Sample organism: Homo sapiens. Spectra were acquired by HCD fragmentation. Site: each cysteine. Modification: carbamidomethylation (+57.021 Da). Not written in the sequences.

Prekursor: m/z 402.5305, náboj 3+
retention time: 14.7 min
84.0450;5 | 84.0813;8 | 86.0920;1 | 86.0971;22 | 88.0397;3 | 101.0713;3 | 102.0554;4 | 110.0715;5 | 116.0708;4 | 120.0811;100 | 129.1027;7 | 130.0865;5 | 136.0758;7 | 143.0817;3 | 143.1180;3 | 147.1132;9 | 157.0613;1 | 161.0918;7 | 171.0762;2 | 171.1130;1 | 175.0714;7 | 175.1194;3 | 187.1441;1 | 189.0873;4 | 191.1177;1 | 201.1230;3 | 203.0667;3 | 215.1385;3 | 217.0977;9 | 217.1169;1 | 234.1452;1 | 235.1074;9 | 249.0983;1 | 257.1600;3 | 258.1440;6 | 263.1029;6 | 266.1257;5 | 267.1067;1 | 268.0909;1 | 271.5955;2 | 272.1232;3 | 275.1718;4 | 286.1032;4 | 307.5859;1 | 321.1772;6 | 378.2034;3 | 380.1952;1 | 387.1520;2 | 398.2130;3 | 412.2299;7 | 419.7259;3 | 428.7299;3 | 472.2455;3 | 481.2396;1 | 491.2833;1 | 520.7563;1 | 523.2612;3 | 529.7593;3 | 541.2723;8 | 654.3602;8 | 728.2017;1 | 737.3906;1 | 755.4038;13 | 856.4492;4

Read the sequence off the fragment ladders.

The precursor has m/z 402.5305 and charge 3+, which gives a neutral mass of 1204.570 Da.

y ions in order from the C-terminus, measured from water plus a proton (19.018):
y1 147.1132: +128.0954 = K
y2 275.1718: +128.0586 = Q
y3 412.2299: +137.0581 = H
y4 541.2723: +129.0424 = E
y5 654.3602: +113.0879 = L/I
y6 755.4038: +101.0436 = T
y7 856.4492: +101.0454 = T
Gap between the last y ion and the whole peptide (MH+): 349.13 = a gap, perhaps W + Y

Result: <gap 349.13>TTLEHQK, incomplete where a mass is shown. Any L could be I.

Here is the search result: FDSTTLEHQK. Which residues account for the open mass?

349.13 Da is FDS, whose residues add up to 349.127.
Total: 1204.572 Da calculated, 1204.570 Da from the precursor.

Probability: 99%
What each peak is: 147.1132 y1, 275.1718 y2, 412.2299 y3, 541.2723 y4, 654.3602 y5, 755.4038 y6, 378.2034 y6++, 856.4492 y7, 428.7299 y7++, 472.2455 y8++, 529.7593 y9++, 263.1029 b2, 129.1027 y1-H2O, 130.0865 y1-NH3, 257.1600 y2-H2O, 258.1440 y2-NH3, 523.2612 y4-H2O, 737.3906 y6-H2O, 419.7259 y7-H2O++, 520.7563 y9-H2O++, 235.1074 a2, 161.0918 int(ST-CO), 171.0762 int(ST-H2O), 175.0714 int(DS-CO), 187.1441 int(TL-CO), 189.0873 int(ST), 203.0667 int(DS), 215.1385 int(TL), 249.0983 int(EH-H2O), 266.1257 int(HQ), 267.1067 int(EH), 380.1952 int(LEH), 481.2396 int(TLEH), 84.0450 imm(E-H2O), 84.0813 imm(K-NH3), 86.0971 imm(L/I), 88.0397 imm(D), 101.0713 imm(Q), 102.0554 imm(E), 110.0715 imm(H), 120.0811 imm(F)